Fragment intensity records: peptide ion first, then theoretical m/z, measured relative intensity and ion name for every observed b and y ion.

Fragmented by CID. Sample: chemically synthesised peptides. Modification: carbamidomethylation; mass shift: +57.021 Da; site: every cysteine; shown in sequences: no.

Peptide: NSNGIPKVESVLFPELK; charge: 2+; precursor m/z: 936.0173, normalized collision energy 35
260.1969	1	y2
316.1252	1	b3
373.1466	6	b4
389.2395	1	y3
470.2484	1	b9^2
486.2307	25	b5
486.2922	25	y4
531.2975	1	y9^2
563.2986	1	b11^2
580.8317	1	y10^2
583.2834	1	b6
633.3607	9	y5
693.3748	6	b13^2
693.4056	6	y12^2
711.3784	1	b7
741.9012	1	b14^2
746.4447	8	y6
749.9476	1	y13^2
778.4583	3	y14^2
806.4225	3	b15^2
810.4468	3	b8
835.4798	5	y15^2
845.5131	2	y7
862.9645	5	b16^2
878.9958	3	y16^2
932.5452	1	y8
939.4894	1	b9
1026.5215	1	b10
1061.5878	7	y9
1125.5898	3	b11
1160.6561	7	y10
1238.6740	5	b12
1288.7511	2	y11
1385.7423	100	b13
1385.8038	100	y12
1482.7952	1	b14
1498.8879	1	y13
1555.9094	1	y14
1611.8376	3	b15
1669.9524	1	y15
1724.9218	1	b16
1756.9844	1	y16

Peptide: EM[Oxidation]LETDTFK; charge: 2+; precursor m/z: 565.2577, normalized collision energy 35
277.0853	6	b2
294.1812	12	y2
306.1554	3	y5^2
390.1693	4	b3
395.2289	12	y3
427.2187	5	y7^2
510.2558	44	y4
611.3035	100	y5
620.2596	2	b5
735.2866	3	b6
740.3461	55	y6
836.3342	5	b7
853.4302	46	y7
983.4026	7	b8
1000.4656	2	y8

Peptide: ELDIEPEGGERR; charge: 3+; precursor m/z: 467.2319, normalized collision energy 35
166.1137	1	y2^2
175.1190	1	y1
243.1339	2	b2
259.1457	1	y4^2
287.6564	4	y5^2
331.2201	5	y2
352.1777	2	y6^2
358.1609	1	b3
400.7041	100	y7^2
465.2254	1	y8^2
471.2449	1	b4
517.2841	1	y4
521.7675	13	y9^2
574.3056	1	y5
579.2809	25	y10^2
600.2875	2	b5
613.2884	1	b11^2
635.8229	1	y11^2
697.3403	1	b6
703.3482	1	y6
800.4009	1	y7
826.3829	1	b7
1069.4684	1	b10

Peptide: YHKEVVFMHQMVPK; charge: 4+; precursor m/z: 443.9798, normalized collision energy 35
147.1128	3	y1
151.0684	1	b2^2
172.1206	1	y3^2
215.1159	1	b3^2
237.6409	1	y4^2
244.1656	23	y2
247.1355	3	y6^3
279.6372	5	b4^2
290.8157	1	y7^3
301.1295	25	b2
329.1714	20	b5^2
339.8385	9	y8^3
343.2340	7	y3
345.5091	1	b8^3
370.1996	19	y6^2
372.8613	12	y9^3
378.7056	37	b6^2
391.1954	12	b9^3
405.8841	3	y10^3
429.2245	10	b3
433.8816	32	b10^3
435.7198	40	y7^2
448.8983	2	y11^3
452.2398	9	b7^2
474.2745	14	y4
491.5966	31	y12^3
509.2541	100	y8^2
510.5846	20	b12^3
537.2829	56	y13^3
558.7883	30	y9^2
586.2895	34	b9^2
602.3331	11	y5
608.3225	7	y10^2
650.3188	10	b10^2
657.3355	11	b5
672.8438	3	y11^2
715.8391	17	b11^2
736.8912	1	y12^2
739.3920	5	y6
756.4039	6	b6
765.3732	28	b12^2
805.4207	1	y13^2
870.4324	2	y7
903.4723	1	b7
1017.5009	1	y8
1034.5128	1	b8
1171.5717	1	b9

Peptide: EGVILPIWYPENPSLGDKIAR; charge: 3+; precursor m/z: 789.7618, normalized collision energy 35
244.1712	1	y4^2
246.1561	1	y2
286.1397	1	b3
301.6847	1	y5^2
330.1954	1	y6^2
359.2401	1	y3
386.7374	1	y7^2
399.2238	2	b4
430.2534	1	y8^2
487.3351	2	y4
512.3079	6	b5
600.3226	1	y11^2
602.3621	1	y5
609.3607	2	b6
648.8489	5	y12^2
659.3835	6	y6
722.4447	3	b7
730.3806	7	y13^2
772.4676	9	y7
823.4203	6	y14^2
859.4996	1	y8
879.9623	2	y15^2
908.5240	2	b8
928.4887	100	y16^2
956.5524	2	y9
985.0307	11	y17^2
1041.5728	14	y18^2
1061.5646	1	b19^2
1070.5953	1	y10
1071.5874	1	b9
1091.1069	3	y19^2
1119.6177	1	y20^2
1168.6401	1	b10
1296.6907	1	y12
1297.6827	1	b11
1645.8333	1	y14

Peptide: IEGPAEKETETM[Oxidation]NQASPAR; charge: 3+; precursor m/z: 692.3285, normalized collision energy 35
243.1339	12	b2
246.1561	1	y2
251.1426	1	y5^2
300.1554	3	b3
315.1719	1	y6^2
343.2088	32	y3
363.1951	1	b7^2
397.2082	1	b4
427.7163	1	b8^2
430.2408	41	y4
445.7111	3	y8^2
468.2453	1	b5
478.2402	1	b9^2
496.2349	13	y9^2
501.2780	56	y5
542.7615	3	b10^2
560.7562	2	y10^2
593.2853	6	b11^2
597.2878	6	b6
629.3365	10	y6
666.8030	13	b12^2
723.8245	8	b13^2
725.3828	5	b7
739.8488	7	y13^2
743.3795	19	y7
787.8538	40	b14^2
804.3701	4	y14^2
823.3723	24	b15^2
839.8887	1	y15^2
854.4254	2	b8
866.8884	24	b16^2
888.4150	12	y16^2
890.4149	4	y8
915.4147	1	b17^2
916.9258	100	y17^2
950.9333	4	b18^2
955.4731	3	b9
981.4471	8	y18^2
991.4626	4	y9
1084.5157	9	b10
1120.5051	1	y10
1185.5634	3	b11
1221.5529	1	y11
1332.5988	2	b12
1350.5955	1	y12
1446.6417	1	b13
1678.7701	1	y15

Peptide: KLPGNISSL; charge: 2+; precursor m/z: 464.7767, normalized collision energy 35
132.1019	1	y1
219.1339	11	y2
242.1863	44	b2
255.6554	1	b5^2
306.1660	10	y3
312.1974	1	b6^2
339.2391	2	b3
355.7134	1	b7^2
396.2605	1	b4
399.2294	6	b8^2
419.2500	7	y4
510.3035	7	b5
533.2930	1	y5
590.3144	4	y6
623.3875	19	b6
687.3672	100	y7
710.4196	15	b7
797.4516	14	b8
800.4512	1	y8

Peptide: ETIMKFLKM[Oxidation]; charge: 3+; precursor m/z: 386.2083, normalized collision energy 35
166.0532	1	y1
204.1198	1	y3^2
231.0975	1	b2
277.6540	8	y4^2
294.1482	16	y2
302.1622	1	b5^2
341.7014	68	y5^2
344.1816	1	b3
407.2217	100	y6^2
407.2323	100	y3
432.2384	1	b7^2
463.7637	14	y7^2
475.2221	1	b4
496.2859	2	b8^2
514.2876	2	y8^2
554.3007	6	y4
603.3171	1	b5
682.3956	1	y5
750.3855	1	b6
863.4695	1	b7

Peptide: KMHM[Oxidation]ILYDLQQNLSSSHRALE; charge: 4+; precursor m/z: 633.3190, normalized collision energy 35
199.1045	1	b3^2
209.1187	1	y5^3
219.7785	1	b5^3
238.1294	1	y6^3
257.4732	1	b6^3
260.1427	1	b2
261.1445	4	y2
267.1401	1	y7^3
272.6222	1	b4^2
296.1508	1	y8^3
313.1745	2	y5^2
329.1642	15	b5^2
332.1816	1	y3
333.8455	1	y9^3
350.1700	1	b8^3
385.7062	34	b6^2
397.2016	4	b3
400.2065	2	y7^2
414.5460	3	y11^3
430.5509	2	b10^3
443.7225	5	y8^2
457.2321	5	y12^3
467.2379	27	b7^2
473.2371	2	b11^3
488.2827	5	y4
494.9268	5	y13^3
500.2645	4	y9^2
511.2514	6	b12^3
524.7513	36	b8^2
533.2692	7	y14^3
544.2371	10	b4
557.2860	22	y10^2
577.9567	11	b14^3
581.2934	37	b9^2
587.6236	26	y15^3
606.9674	31	b15^3
621.3153	41	y11^2
625.3183	12	y16^3
625.3416	12	y5
645.3227	11	b10^2
657.3211	14	b5
663.0129	4	y17^3
685.3445	45	y12^2
709.3520	12	b11^2
712.3737	9	y6
741.8866	77	y13^2
757.7111	14	y19^3
766.3734	13	b12^2
770.4052	18	b6
795.0718	41	b20^3
799.4001	91	y14^2
799.4057	91	y7
801.3912	30	y20^3
822.9155	3	b13^2
866.4315	6	b14^2
880.9318	100	y15^2
886.4377	24	y8
933.4685	4	b7
937.4738	35	y16^2
953.4635	1	b16^2
994.0158	2	y17^2
999.5218	2	y9
1048.4955	4	b8
1067.5334	1	y18^2
1113.5647	1	y10
1135.5620	1	b19^2
1161.5795	1	b9
1192.1041	1	b20^2
1241.6233	1	y11
1369.6819	1	y12

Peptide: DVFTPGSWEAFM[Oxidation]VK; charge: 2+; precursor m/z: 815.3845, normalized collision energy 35
246.1812	1	y2
362.1711	6	b3
393.2166	4	y3
463.2187	26	b4
507.2417	1	y8^2
540.2850	5	y4
560.2715	1	b5
584.2788	37	y10^2
611.3221	6	y5
617.2930	1	b6
634.8026	27	y11^2
704.3250	2	b7
708.3369	29	y12^2
740.3647	7	y6
757.8710	1	y13^2
890.4043	3	b8
926.4440	6	y7
1013.4761	2	y8
1019.4469	3	b9
1070.4976	4	y9
1090.4840	4	b10
1167.5503	100	y10
1237.5524	4	b11
1268.5980	11	y11
1384.5878	1	b12
1415.6664	2	y12
1483.6562	3	b13

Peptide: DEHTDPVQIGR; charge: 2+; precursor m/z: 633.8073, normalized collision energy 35
232.1404	5	y2
245.0768	1	b2
299.6088	1	b5^2
335.2057	1	y6^2
345.2245	6	y3
348.1352	1	b6^2
382.1357	15	b3
397.6694	1	b7^2
443.2431	1	y8^2
461.6987	1	b8^2
473.2831	7	y4
483.1834	15	b4
511.7725	67	y9^2
518.2407	1	b9^2
572.3515	3	y5
576.2938	22	y10^2
598.2103	45	b5
669.4042	100	y6
695.2631	1	b6
784.4312	36	y7
794.3315	4	b7
885.4789	44	y8
922.3901	5	b8
1022.5378	2	y9
1035.4741	6	b9
1092.4956	1	b10
1151.5803	1	y10

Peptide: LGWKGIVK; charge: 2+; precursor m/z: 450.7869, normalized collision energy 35
147.1128	17	y1
171.1128	7	b2
208.6470	1	y4^2
243.1472	1	b4^2
246.1812	10	y2
271.6579	1	b5^2
272.6945	1	y5^2
328.2000	1	b6^2
357.1921	19	b3
359.2653	2	y3
365.7342	54	y6^2
377.7342	1	b7^2
394.2449	100	y7^2
416.2867	41	y4
485.2871	4	b4
542.3085	5	b5
544.3817	32	y5
655.3926	23	b6
730.4610	28	y6
754.4610	69	b7
787.4825	36	y7

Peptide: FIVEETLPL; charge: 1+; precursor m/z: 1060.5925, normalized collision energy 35
342.2387	1	y3
360.2282	1	b3
443.2864	1	y4
489.2708	2	b4
572.3290	2	y5
618.3134	3	b5
701.3716	10	y6
719.3610	11	b6
800.4400	1	y7
832.4451	100	b7
929.4979	6	b8